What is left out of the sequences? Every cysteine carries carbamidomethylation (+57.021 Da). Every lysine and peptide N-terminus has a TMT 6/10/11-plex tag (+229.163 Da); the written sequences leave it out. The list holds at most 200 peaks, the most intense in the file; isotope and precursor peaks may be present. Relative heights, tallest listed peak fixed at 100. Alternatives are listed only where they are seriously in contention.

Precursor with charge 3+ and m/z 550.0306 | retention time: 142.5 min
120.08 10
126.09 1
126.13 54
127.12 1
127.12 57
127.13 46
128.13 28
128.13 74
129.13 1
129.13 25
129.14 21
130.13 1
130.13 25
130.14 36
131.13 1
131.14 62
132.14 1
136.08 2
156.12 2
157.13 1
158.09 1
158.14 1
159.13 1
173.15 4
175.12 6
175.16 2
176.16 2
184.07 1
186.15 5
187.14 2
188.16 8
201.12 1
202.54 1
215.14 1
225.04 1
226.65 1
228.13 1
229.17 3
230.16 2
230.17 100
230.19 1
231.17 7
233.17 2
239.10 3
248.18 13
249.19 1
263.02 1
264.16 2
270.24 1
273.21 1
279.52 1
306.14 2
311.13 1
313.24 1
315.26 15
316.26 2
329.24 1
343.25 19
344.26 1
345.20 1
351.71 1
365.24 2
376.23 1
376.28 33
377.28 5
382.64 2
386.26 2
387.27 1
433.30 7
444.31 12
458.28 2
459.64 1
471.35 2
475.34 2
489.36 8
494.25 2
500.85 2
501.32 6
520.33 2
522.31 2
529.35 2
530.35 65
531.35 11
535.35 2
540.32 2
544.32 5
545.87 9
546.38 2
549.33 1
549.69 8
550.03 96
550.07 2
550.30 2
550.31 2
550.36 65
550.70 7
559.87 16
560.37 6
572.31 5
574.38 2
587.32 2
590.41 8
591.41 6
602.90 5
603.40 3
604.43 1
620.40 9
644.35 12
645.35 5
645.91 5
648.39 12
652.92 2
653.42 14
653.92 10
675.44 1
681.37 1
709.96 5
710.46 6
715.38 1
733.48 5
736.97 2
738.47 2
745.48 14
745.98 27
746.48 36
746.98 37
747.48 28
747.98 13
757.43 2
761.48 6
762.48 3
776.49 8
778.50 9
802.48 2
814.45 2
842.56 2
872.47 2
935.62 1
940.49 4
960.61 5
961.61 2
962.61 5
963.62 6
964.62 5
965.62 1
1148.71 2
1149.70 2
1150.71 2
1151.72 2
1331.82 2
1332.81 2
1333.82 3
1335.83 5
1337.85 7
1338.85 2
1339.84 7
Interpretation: ITGFLKPGK
Match probability: 0.99
Elemental formula: C70[13C]12H137N14[15N]3O17
Calculated monoisotopic mass: 1647.0692 Da
Backbone bonds with an ion: 8 of 8
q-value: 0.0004
Source protein: Lipopolysaccharide-binding protein (LBP, P18428)
Species: Homo sapiens
Observed mass: 1647.070 Da
Stretches of unproven order: none
Interpreted peaks:
y1+	376.28
y2+	433.30
y3+	530.35
y5++	500.85
y6++	574.38
y7++	602.90
y8++	653.42
b1+	343.25
b2+	444.31
b3+	501.32
b4+	648.39
b5+	761.48
b6++	559.87
a1+	315.26
a4+	620.40
a5+	733.48
precursor+++	550.03
internal-TGF	306.14
internal-GFLK	675.44
F immonium	120.08
tag ion	230.17
reporter	126.13
reporter	127.12
reporter	127.12
reporter	127.13
reporter	128.13
reporter	128.13
reporter	129.13
reporter	129.13
reporter	129.14
reporter	130.13
reporter	130.13
reporter	130.14
reporter	131.13
reporter	131.14
reporter iso1	132.14
tag ion iso1	231.17
a1+ iso1	316.26
b1+ iso1	344.26
y1+ iso1	377.28
y3+ iso1	531.35
b6++ iso1	560.37
y7++ iso1	603.40
y8++ iso1	653.92
b5+ iso1	762.48

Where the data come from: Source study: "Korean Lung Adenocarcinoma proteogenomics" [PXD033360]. The sample is from Homo sapiens. Peptides were produced with trypsin as the protease. Fragmentation: HCD; instrument: Q Exactive.